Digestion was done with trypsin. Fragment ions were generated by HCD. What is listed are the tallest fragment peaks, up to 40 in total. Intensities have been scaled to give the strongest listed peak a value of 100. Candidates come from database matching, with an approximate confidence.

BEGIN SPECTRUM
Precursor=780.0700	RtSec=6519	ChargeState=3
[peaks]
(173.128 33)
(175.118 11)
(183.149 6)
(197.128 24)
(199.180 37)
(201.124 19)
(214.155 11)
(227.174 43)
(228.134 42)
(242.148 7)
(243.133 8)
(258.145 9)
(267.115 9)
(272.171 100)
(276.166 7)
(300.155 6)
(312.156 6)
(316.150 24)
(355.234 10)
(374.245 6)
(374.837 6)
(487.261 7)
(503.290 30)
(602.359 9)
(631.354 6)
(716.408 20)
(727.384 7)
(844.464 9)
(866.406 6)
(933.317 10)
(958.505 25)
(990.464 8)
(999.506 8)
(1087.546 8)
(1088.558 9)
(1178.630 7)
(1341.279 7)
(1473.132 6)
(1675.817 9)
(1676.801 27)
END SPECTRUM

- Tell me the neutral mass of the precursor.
  2337.188 Da = 3 × (m/z − 1.00728).

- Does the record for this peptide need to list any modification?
  None to report.

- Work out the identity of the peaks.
  175.118: y1 +R | 276.166: y2 +T | 503.290: y4 +NL | 602.359: y5 +V | 716.408: y6 +N | 844.464: y7 +Q | 958.505: y8 +N | 1087.546: y9 +E | 227.174: b2 +IL | 374.245: b3 +F | 199.180: a2 | 316.150: internal ESV | 1088.558: y9 M+1

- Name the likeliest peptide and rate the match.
  ILFVGESVQMFENQNVNLTR
How sure: 99%

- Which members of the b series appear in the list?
  b2 and b3.

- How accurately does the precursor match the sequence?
  Compared with the calculated m/z (780.0668), the error amounts to +4.0 ppm.